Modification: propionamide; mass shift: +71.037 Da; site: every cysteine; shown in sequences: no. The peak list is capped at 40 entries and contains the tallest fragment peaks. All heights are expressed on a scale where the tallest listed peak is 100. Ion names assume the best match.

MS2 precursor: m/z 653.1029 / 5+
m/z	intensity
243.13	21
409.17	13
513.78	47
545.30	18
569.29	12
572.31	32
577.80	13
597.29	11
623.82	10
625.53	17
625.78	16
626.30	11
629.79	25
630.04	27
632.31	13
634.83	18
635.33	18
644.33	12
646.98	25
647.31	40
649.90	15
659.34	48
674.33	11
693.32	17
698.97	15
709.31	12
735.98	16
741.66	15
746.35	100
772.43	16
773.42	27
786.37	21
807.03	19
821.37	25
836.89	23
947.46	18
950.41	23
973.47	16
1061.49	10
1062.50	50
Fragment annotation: {"y(10)^2": 513.78, "y(11)-NH3^2": 569.29, "y(11)^2": 577.80, "b(5)": 632.31, "y(12)^2": 634.83, "y(12)^2 13C": 635.33, "y(20)^3": 698.97, "y(21)^3": 741.66, "b(6)": 746.35, "y(23)^3": 807.03}
Match: RPQYSNPPVQGEVMEGADNQGAGEQGRPVR with a calcium ion in place of two protons (+37.947 Da); the site is not settled
Match confidence: 40%
Measured neutral mass: 3260.478 Da

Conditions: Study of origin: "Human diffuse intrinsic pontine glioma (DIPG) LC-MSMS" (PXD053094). Sampled organism(s): Homo sapiens. Experimental condition: material: anti-Flag immunoprecipitate from whole-cell lysate; extract: Flag affinity pull-down, SDS-PAGE gel bands. Proteins were cut into peptides with trypsin. MS2 spectra: HCD, acquired on Q Exactive HF.